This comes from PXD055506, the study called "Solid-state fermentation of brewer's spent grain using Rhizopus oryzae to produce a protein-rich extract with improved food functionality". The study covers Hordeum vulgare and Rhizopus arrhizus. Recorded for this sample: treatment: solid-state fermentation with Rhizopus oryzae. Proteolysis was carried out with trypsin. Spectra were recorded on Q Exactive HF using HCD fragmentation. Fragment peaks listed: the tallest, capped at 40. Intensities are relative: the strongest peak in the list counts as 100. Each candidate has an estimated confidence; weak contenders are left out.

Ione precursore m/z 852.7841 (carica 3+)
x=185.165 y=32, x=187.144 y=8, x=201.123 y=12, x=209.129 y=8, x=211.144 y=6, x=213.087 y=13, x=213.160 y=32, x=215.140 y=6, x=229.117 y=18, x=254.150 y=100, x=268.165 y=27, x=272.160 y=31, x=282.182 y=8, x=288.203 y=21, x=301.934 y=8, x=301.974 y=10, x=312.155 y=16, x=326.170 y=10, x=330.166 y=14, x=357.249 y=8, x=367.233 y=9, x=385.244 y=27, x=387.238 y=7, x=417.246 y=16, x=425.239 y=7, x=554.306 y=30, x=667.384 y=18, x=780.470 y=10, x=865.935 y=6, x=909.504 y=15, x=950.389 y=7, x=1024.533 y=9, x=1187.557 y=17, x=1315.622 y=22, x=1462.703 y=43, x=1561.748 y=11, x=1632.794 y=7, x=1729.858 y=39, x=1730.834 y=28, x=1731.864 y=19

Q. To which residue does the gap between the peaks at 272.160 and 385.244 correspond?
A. The observed gap, 113.084, agrees with the residue mass of leucine or isoleucine (L/I), 113.084.

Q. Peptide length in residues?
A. Residue count: 22.

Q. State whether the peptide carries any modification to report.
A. Yes, it carries dioxidation on M14.

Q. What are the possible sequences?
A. ATVLVETLPAVFQM(+31.99)DEILHELR (90%)

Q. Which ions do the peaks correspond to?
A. 185.165 = int(VL-CO), 187.144 = int(TL-CO), 201.123 = int(TV), 209.129 = y3++, 211.144 = int(LP), 213.160 = int(VL), 215.140 = int(TL), 229.117 = int(VE), 254.150 = b3-H2O+, 268.165 = int(PAV), 272.160 = b3+, 282.182 = int(LPA), 288.203 = y2+, 312.155 = int(VET-H2O), 330.166 = int(VET), 357.249 = a4+, 367.233 = b4-H2O+, 385.244 = b4+, 417.246 = y3+, 554.306 = y4+, 667.384 = y5+, 780.470 = y6+, 909.504 = y7+, 1024.533 = y8+, 1187.557 = y9+, 1315.622 = y10+, 1462.703 = y11+, 1561.748 = y12+, 1632.794 = y13+, 1729.858 = y14+

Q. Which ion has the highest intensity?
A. m/z 254.150 is assigned as b3-H2O+, that is, the first 3 residues (ATV), charge 1+ after loss of water.

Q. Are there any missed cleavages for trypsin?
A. It has none.

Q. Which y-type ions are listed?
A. y2, y3, y4, y5, y6, y7, y8, y9, y10, y11, y12, y13 and y14.

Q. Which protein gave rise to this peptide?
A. Malate synthase (LOC123427059, A0A8I6X558, Hordeum vulgare), residues 261 to 282 (shared; other genes: 1).